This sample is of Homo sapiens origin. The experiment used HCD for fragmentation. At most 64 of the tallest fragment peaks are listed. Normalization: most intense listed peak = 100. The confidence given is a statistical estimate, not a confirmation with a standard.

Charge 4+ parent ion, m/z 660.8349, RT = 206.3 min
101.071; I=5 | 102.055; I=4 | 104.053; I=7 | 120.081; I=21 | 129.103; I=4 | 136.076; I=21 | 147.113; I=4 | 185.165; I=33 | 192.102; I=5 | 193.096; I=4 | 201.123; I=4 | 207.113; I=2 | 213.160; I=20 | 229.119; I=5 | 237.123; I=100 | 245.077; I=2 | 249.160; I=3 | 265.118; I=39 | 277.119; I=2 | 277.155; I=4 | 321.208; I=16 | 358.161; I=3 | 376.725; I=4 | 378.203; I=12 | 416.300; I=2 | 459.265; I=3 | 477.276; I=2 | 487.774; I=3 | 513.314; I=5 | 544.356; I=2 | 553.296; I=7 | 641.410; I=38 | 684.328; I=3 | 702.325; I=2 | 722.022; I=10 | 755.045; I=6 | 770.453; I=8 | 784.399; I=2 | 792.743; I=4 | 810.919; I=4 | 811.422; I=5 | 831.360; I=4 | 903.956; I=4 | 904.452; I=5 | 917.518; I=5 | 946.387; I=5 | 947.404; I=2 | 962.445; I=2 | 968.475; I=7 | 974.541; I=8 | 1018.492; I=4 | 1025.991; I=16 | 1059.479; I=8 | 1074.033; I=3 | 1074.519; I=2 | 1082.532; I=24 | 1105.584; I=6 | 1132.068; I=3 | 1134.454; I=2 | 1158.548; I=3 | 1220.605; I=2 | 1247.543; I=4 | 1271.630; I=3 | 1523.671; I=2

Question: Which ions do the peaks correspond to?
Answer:
y1: 147.11
y3: 416.30
y4: 544.36
y5: 641.41
y5(2+): 321.21
y6: 770.45
y7: 917.52
y7(2+): 459.27
y8: 974.54
y8(2+): 487.77
y9: 1105.58
y9(2+): 553.30
y10: 1220.61
y13(2+): 810.92
y15(2+): 903.96
y16(2+): 968.48
y17(2+): 1025.99
y17(3+): 684.33
y18(2+): 1082.53
y18(3+): 722.02
y19(2+): 1132.07
y19(3+): 755.05
y20(3+): 792.74
b2: 265.12
b3: 378.20
b4: 477.28
y1-H2O: 129.10
y6-H2O(2+): 376.73
a2: 237.12
LV-CO internal: 185.17
LD-CO internal: 201.12
LV internal: 213.16
LD internal: 229.12
DE internal: 245.08
YL-CO internal: 249.16
FE internal: 277.12
YL internal: 277.16
LDE internal: 358.16
immonium Q: 101.07
immonium E: 102.06
immonium M: 104.05
immonium F: 120.08
immonium Y: 136.08
y13(2+) iso1: 811.42
y15(2+) iso1: 904.45

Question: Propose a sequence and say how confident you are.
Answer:
- TYLVLDEADRMLDMGFEPQIRK (99%)

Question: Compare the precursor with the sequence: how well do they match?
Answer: The m/z should be 660.8345 in theory, so the error is +0.7 ppm.